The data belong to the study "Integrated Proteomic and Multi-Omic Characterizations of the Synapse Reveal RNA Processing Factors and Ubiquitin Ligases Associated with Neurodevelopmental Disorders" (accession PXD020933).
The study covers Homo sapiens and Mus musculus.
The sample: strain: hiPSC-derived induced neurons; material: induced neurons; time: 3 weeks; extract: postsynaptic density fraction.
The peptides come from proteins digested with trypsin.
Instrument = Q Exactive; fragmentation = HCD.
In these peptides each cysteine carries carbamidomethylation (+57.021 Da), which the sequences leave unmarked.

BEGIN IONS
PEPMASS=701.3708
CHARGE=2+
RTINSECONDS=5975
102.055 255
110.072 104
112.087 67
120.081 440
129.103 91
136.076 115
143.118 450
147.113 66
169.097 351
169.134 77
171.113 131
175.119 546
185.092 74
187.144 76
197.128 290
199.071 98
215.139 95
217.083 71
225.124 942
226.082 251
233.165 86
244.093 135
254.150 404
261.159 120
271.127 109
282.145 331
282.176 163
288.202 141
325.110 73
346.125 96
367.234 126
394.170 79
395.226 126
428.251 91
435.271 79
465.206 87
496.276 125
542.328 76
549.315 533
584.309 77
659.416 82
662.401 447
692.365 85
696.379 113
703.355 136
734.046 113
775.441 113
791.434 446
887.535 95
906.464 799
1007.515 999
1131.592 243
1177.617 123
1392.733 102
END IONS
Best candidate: LE(-h2o)GLTDEINFLR
P(correct): 0.90
Other contenders: none
Modifications: dehydration on E2
Formula: C63H100N16O20
Calculated mass: 1400.7300 Da
Error: -2.1 ppm
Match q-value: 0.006
Precursor neutral mass: 1400.727 Da
Order not fixed by the main ion series: L1-E2
Explained peaks: imm(E) 102.055 | imm(R-NH3) 112.087 | imm(F) 120.081 | int(GL-CO) 143.118 | int(GL) 171.113 | y1 175.119 | int(LT-CO) 187.144 | a2 197.128 | int(TD-H2O) 199.071 | int(LT) 215.139 | int(TD) 217.083 | b2 225.124 | int(FL-CO) 233.165 | a3 254.150 | int(FL) 261.159 | b3 282.145 | y2 288.202 | int(TDE) 346.125 | a4 367.234 | b4 395.226 | y3 435.271 | b5 496.276 | y4 549.315 | y5 662.401 | p-H2O++ 692.365 | y6 791.434 | y7 906.464 | y8 1007.515 | y10 1177.617